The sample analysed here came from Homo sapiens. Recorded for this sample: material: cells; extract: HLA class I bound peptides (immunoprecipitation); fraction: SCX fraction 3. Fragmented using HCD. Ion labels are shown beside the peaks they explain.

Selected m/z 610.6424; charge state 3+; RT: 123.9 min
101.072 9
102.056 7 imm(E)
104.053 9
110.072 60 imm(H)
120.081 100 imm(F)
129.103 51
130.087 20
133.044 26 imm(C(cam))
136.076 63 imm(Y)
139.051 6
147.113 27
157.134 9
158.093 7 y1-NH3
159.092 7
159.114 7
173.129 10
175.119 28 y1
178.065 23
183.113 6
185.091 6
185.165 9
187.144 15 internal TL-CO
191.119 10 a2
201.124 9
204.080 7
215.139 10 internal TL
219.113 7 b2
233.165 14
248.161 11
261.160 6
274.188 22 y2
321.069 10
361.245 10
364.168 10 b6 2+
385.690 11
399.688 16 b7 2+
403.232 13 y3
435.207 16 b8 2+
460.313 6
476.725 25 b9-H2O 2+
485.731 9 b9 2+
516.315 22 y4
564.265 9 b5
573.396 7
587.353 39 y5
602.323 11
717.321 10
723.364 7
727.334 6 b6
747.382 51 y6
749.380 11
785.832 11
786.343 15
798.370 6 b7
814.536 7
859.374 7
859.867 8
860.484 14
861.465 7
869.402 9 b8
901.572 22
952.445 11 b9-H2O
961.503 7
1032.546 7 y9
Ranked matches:
#1 FAAHHYAATLC(+57.02)ALEVR: 0.99
Calculated mass: 1828.9043 Da
Explained intensity: 58%
Species: Homo sapiens
Precursor neutral mass: 1828.905 Da
Order not shown by the fragments: F1-A2, A3-H5